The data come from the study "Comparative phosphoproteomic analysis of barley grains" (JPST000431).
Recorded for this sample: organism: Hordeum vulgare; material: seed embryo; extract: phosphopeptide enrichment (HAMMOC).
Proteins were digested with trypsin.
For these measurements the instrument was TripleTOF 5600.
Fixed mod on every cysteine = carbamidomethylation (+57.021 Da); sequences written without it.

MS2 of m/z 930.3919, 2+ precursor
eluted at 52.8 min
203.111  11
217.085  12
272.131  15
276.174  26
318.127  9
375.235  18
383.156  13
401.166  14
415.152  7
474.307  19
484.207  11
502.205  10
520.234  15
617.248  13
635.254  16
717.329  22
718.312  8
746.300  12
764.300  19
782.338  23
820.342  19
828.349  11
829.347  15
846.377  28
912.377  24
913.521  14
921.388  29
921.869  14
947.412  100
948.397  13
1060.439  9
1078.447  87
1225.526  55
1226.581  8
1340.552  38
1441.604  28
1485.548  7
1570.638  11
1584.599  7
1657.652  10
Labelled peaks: 375.235: y3 +VTR | 474.307: y4 +V | 717.329: y5 +Y[Phospho] | 846.377: y6 +E | 947.412: y7 +T | 1078.447: y8 +M | 1225.526: y9 +F | 1340.552: y10 +D | 1441.604: y11 +T | 1570.638: y12 +E | 1657.652: y13 +S | 829.347: y13++ | 520.234: b5 | 635.254: b6 +D | 1485.548: b12 | 1584.599: b13 +V | 828.349: y6-H2O | 1060.439: y8-H2O | 820.342: y13-H2O++ | 401.166: b4-H2O | 502.205: b5-H2O | 617.248: b6-H2O | 764.300: b7-H2O | 921.388: precursor-H2O++ | 921.869: precursor-NH3++ | 318.127: internal TSE
Proposed peptide: TTSETDFMTEY[Phospho]VVTR (confident)
Formula: C76H119N18O32PS | Theoretical neutral mass: 1858.7696 Da | Explained intensity: 76% | Backbone bonds with an ion: 12 of 14 | Measured neutral mass: 1858.769 Da